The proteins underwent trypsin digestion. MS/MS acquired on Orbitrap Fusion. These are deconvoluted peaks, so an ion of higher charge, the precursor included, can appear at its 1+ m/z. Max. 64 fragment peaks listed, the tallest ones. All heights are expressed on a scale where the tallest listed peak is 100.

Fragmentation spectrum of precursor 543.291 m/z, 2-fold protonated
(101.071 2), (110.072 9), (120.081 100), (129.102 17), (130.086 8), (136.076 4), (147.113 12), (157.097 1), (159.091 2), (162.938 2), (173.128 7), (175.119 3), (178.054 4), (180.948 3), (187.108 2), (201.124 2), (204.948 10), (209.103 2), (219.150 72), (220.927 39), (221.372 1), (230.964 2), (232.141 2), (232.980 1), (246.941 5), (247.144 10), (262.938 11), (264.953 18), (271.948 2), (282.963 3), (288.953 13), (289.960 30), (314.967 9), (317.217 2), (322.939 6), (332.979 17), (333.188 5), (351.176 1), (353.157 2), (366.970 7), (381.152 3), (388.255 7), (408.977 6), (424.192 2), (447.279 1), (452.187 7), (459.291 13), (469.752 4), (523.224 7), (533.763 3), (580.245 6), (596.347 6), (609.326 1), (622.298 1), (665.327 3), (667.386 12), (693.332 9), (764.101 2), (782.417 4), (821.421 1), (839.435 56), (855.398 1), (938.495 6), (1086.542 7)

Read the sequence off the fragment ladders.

The precursor is at m/z 543.291, its charge is 2+, and its neutral mass is 1084.567 Da.

y series, read from the C-terminus, beginning at water plus a proton (19.018):
y1 147.113: +128.095 = K
y3 317.217: +170.104 = perhaps A + V, or G + L/I (order unknown)
y4 388.255: +71.038 = A
y5 459.291: +71.036 = A
y6 596.347: +137.056 = H
y7 667.386: +71.039 = A
y8 782.417: +115.031 = D
y9 839.435: +57.018 = G
y10 938.495: +99.060 = V
Last y -> MH+ (whole peptide): 147.08 = F

These steps get as far as FVGDAHAA<170.104>K, leaving the gaps open.

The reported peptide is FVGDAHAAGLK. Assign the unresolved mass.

Gap 170.104 -> GL (170.106)
The whole peptide comes to 1084.567 Da, against 1084.567 measured.

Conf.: near certain
Peak assignments: 120.08 = imm F; 219.15 = a2; 839.44 = y9; 129.10 = y1-H2O; 459.29 = y5; 147.11 = y1; 667.39 = y7; 247.14 = b2; 110.07 = imm H; 130.09 = y1-NH3; 388.26 = y4; 938.50 = y10; 596.35 = y6; 782.42 = y8; 469.75 = y10++; 381.15 = int GDAH; 209.10 = int AH; 317.22 = y3; 157.10 = int VG; 351.18 = int AHAA; 821.42 = y9-H2O